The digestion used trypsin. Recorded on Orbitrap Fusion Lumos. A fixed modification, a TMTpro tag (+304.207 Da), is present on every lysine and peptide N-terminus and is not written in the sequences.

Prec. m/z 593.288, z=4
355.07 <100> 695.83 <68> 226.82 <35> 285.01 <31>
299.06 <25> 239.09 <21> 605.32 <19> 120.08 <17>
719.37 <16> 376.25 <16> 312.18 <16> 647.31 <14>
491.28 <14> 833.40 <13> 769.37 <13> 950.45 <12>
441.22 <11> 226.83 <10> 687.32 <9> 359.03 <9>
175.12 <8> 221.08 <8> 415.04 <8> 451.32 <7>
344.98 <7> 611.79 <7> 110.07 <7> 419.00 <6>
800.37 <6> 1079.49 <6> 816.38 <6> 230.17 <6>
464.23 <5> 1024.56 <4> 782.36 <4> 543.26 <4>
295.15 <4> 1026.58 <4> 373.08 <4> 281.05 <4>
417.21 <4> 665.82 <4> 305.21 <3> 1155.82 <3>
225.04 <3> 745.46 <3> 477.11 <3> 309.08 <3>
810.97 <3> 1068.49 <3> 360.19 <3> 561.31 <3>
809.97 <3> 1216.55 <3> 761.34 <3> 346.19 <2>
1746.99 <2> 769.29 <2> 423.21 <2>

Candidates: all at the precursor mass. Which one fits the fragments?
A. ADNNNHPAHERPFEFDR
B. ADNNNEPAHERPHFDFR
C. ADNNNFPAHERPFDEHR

C - ADNNNFPAHERPFDEHR. Matches among the b and y ions: 7 for A, 7 for B and 15 for C.

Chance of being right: 99%
Fragment annotation: 175.12 y(1) +R, 312.18 y(2) +H, 441.22 y(3) +E, 800.37 y(6) +PFD, 543.26 y(8)++ +ER, 611.79 y(9)++ +H, 647.31 y(10)++ +A, 695.83 y(11)++ +P, 464.23 y(11)+++, 769.37 y(12)++ +F, 376.25 b(1) +A, 491.28 b(2) +D, 605.32 b(3) +N, 719.37 b(4) +N, 833.40 b(5) +N, 295.15 y(2)-NH3, 423.21 y(3)-H2O, 782.36 y(6)-H2O, 1068.49 y(8)-NH3, 687.32 y(11)-NH3++, 816.38 b(5)-NH3, 110.07 immonium H, 120.08 immonium F, 305.21 cleaved tag